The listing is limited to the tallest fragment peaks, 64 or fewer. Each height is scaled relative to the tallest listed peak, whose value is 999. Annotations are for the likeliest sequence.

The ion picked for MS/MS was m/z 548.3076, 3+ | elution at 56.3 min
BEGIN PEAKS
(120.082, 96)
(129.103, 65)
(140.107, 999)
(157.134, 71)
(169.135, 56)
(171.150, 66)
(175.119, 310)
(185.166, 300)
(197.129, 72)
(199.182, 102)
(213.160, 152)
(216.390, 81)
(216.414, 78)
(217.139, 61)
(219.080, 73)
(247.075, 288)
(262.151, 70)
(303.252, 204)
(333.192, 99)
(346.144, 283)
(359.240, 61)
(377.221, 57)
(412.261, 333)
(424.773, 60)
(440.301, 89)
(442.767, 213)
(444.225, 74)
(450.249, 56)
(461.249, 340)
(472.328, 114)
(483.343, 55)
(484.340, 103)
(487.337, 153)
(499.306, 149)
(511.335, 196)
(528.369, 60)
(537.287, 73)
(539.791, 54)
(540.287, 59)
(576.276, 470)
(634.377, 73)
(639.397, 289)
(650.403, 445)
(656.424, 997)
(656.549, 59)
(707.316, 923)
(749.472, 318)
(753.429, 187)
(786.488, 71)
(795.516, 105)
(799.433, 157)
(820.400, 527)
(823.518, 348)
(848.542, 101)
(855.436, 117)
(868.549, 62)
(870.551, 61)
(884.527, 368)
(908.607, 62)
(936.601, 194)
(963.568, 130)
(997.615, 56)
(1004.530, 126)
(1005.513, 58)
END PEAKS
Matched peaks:
m/z 175.119: y1
m/z 262.151: y2
m/z 333.192: y3
m/z 461.249: y4
m/z 576.276: y5
m/z 707.316: y6
m/z 820.400: y7
m/z 1004.530: y8
m/z 440.301: b4
m/z 511.335: b5
m/z 639.397: b6
m/z 823.518: b7
m/z 412.261: b7²⁺
m/z 936.601: b8
m/z 444.225: y4-NH3
m/z 483.343: a5
m/z 908.607: a8
Putative IDs:
1) RLGLAQK[+56.0262]LMDQASR	0.90
Theoretical neutral mass: 1641.8985 Da; Mass error: +1.5 ppm; Matched intensity: 37%; Order taken from the database: R1-L4

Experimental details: The biological source of the sample is Homo sapiens. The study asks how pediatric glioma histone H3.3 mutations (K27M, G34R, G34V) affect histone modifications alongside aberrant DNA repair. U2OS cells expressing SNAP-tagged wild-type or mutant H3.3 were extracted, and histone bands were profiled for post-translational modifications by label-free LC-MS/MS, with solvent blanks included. Recorded for this sample: strain: U2OS; material: cells (histone gel bands from total extract). Protease: trypsin. Acquired on Q Exactive HF with HCD.